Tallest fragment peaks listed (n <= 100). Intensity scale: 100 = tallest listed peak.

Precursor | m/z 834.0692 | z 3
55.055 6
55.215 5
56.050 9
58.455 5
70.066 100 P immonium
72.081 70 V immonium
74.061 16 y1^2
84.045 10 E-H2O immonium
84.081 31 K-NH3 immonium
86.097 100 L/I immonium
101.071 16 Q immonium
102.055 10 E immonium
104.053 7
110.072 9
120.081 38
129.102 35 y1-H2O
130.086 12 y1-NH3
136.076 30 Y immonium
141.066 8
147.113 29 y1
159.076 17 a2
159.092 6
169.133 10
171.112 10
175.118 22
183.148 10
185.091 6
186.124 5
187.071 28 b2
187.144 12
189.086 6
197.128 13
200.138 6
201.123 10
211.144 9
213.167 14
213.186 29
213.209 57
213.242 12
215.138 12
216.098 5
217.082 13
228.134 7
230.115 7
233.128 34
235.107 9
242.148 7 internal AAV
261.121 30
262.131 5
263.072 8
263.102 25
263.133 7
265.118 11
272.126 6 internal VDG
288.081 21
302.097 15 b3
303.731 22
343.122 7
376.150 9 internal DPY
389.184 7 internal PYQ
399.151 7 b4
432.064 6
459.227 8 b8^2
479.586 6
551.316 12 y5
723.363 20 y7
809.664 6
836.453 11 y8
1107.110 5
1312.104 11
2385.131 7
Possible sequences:
  GEDPYQKVDGVDTPYIGDYAAVK	0.90
Mass error: +2.1 ppm; Share of listed intensity explained: 51%; Bond coverage: 8 of 22

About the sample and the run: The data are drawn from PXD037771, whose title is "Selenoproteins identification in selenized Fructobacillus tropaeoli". The biological material was derived from Fructobacillus tropaeoli. Sample conditions: strain: CRL 2034; material: cell-free extract; medium: MRSf; time: 24 h growth; extract: size-exclusion chromatography selenium peak fraction, trypsin digest. The peptides result from digestion with trypsin. The instrument in this experiment was Q Exactive HF; ions were fragmented by HCD.